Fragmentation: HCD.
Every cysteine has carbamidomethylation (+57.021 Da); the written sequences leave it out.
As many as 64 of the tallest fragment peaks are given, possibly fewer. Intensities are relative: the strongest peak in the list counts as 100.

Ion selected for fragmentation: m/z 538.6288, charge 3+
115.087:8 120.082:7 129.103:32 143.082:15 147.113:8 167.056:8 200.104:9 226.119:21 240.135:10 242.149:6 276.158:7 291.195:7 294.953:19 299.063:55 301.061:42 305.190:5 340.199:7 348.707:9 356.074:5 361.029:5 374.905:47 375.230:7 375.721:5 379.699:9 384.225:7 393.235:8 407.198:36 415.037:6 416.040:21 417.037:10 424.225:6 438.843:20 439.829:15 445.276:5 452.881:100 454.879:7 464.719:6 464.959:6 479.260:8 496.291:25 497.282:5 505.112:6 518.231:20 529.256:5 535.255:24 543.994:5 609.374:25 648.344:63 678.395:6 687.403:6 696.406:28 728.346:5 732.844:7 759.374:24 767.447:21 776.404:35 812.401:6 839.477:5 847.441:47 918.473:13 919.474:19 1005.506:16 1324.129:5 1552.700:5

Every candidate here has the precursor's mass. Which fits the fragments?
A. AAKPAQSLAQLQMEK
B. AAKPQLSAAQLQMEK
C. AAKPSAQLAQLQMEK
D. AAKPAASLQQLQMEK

B: AAKPQLSAAQLQMEK. The number of matched b and y ions is 11 for A, 18 for B, 11 for C and 7 for D.

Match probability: 99%
Peaks accounted for: a_2 at 115.087 | y_1-18 at 129.103 | b_2 at 143.082 | y_1 at 147.113 | int. AQ at 200.104 | int. PQ at 226.119 | b_5-17^2 at 240.135 | int. QL at 242.149 | y_2 at 276.158 | b_6^2 at 305.190 | b_7-17^2 at 340.199 | b_7^2 at 348.707 | y_6-18^2 at 379.699 | b_8^2 at 384.225 | y_3 at 407.198 | y_7^2 at 424.225 | b_5-17 at 479.260 | b_5 at 496.291 | y_4-17 at 518.231 | y_4 at 535.255 | b_6 at 609.374 | y_5 at 648.344 | b_7-18 at 678.395 | b_7 at 696.406 | y_6-17 at 759.374 | b_8 at 767.447 | y_6 at 776.404 | y_7 at 847.441 | y_8 at 918.473 | y_9 at 1005.506